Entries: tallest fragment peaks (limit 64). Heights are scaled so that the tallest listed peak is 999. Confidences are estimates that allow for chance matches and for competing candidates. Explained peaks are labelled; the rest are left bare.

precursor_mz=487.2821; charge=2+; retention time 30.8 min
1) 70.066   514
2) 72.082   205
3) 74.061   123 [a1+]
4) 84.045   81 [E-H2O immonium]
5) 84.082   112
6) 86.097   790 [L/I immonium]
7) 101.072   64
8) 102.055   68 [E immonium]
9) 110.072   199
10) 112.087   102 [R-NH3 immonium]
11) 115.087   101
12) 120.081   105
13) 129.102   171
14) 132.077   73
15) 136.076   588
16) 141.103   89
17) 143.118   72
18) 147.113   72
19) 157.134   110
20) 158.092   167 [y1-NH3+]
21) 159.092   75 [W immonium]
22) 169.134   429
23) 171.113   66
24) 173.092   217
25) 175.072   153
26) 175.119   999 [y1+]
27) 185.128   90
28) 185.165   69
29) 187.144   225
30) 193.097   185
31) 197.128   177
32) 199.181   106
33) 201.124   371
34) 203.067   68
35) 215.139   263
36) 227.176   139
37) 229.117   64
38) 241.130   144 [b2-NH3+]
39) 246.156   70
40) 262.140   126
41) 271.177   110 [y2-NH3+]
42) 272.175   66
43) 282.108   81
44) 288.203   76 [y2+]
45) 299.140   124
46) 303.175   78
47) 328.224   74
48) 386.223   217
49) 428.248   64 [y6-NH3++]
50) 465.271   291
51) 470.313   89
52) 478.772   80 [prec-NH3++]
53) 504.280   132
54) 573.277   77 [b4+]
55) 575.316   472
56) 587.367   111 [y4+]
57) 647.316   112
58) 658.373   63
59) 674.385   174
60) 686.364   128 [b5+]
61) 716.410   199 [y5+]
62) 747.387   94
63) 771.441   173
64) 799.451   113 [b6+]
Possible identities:
1. TREWILR (prob. 0.99)
PTMs: none
Elemental formula: C44H72N14O11
Calculated monoisotopic mass: 972.5505 Da
Mass error: -0.9 ppm
Intensity explained: 32%
Bond coverage: 5 of 6
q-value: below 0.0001
Measured neutral mass: 972.550 Da
Order not fixed by the main ion series: T1-R2

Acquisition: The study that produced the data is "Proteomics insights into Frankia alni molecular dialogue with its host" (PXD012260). Material from Frankia alni ACN14a was analysed. Sample details: strain: ACN14a. Digestion: trypsin. Spectra from Q Exactive.